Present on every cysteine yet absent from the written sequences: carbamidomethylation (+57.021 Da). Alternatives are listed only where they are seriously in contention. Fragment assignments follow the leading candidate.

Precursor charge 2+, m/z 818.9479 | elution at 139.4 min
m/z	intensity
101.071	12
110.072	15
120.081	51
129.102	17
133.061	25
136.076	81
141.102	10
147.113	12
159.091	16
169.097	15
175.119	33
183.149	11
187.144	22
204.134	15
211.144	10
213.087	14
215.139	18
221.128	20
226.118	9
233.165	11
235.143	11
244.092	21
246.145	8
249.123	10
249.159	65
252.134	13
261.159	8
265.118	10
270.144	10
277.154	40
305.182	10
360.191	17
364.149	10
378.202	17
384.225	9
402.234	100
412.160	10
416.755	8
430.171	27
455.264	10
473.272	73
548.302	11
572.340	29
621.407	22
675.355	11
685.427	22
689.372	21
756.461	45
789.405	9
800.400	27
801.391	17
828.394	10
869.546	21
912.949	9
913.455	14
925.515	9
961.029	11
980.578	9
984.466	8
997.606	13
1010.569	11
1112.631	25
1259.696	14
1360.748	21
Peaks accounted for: immonium Q (101.071), immonium F (120.081), y1-H2O (129.102), immonium Y (136.076), int AP-CO (141.102), y1 (147.113), int AP (169.097), y2 (204.134), int TF-CO (221.128), int DQ (244.092), int TF (249.123), a2 (249.159), int APT-H2O (252.134), int YT (265.118), int APT (270.144), b2 (277.154), y3 (305.182), b3-H2O (360.191), int TFD (364.149), b3 (378.202), y4-H2O (384.225), y4 (402.234), y5-H2O (455.264), y5 (473.272), y11-NH3 2+ (548.302), y6 (572.340), y7 (685.427), y8 (756.461), y9 (869.546), y10-NH3 (980.578), y10 (997.606), y11 (1112.631), y12 (1259.696), y13 (1360.748)
Leading candidate: IYTFDQLALVAPTGK (confidence 99%)
Elemental formula: C77H121N17O22
Calculated monoisotopic mass: 1635.8872 Da
Error: -3.6 ppm
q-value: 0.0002
Neutral mass: 1635.881 Da
Residues whose order the peaks leave open: I1-Y2

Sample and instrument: Taxon: Aedes aegypti aegypti. Recorded for this sample: material: eggshell from mature ovarian follicles; extract: 6 M guanidine hydrochloride extraction, gel band; time: 4 days after blood meal. The enzyme used for digestion was trypsin. Run on Q Exactive Plus.